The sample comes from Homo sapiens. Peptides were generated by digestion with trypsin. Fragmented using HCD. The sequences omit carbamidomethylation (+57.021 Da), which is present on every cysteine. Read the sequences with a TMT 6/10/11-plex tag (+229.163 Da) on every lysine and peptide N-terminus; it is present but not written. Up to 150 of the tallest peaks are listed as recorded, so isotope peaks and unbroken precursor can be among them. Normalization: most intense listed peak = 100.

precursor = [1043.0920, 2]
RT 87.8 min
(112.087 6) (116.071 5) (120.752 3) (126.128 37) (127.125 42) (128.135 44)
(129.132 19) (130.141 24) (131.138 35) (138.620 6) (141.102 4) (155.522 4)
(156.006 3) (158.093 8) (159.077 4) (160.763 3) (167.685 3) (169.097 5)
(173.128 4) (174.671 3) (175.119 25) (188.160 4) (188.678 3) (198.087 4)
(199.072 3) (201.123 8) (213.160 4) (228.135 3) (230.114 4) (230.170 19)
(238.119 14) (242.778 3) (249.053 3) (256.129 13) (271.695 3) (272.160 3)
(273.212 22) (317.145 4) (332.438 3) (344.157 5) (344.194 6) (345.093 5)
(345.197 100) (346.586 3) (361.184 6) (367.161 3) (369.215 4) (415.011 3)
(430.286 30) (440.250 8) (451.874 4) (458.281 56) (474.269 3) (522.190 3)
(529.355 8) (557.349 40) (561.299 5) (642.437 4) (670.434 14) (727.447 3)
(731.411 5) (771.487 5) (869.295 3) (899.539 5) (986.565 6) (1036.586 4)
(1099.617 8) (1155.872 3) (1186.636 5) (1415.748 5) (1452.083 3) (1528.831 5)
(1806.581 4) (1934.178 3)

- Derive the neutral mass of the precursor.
  With 1.00728 as the proton mass, (m/z − 1.00728) × 2 = 2084.169 Da.

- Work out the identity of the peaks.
  Imm-R-NH3	112.087
reporter ion	126.128
reporter ion	127.125
reporter ion	128.135
reporter ion	129.132
reporter ion	130.141
reporter ion	131.138
int PA-CO	141.102
y1-NH3	158.093
int AS	159.077
int PA	169.097
int SL-CO	173.128
y1	175.119
int SL	201.123
int IV	213.160
int TQ	230.114
intact tag	230.170
int SPA-H2O	238.119
int SPA	256.129
int ASL	272.160
int TQS	317.145
y3-NH3	344.157
b1	345.197
y3	361.184
int PASL	369.215
a2	430.286
int PASLA	440.250
b2	458.281
y4	474.269
a3	529.355
b3	557.349
y5	561.299
a4	642.437
b4	670.434
y7	731.411
b5	771.487
b6	899.539
b7	986.565
y11	1099.617
y12	1186.636
y14	1415.748
y15	1528.831

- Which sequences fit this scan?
  DIVLTQSPASLAVSLGQ[Deamidated]R
Match confidence: secure, 98%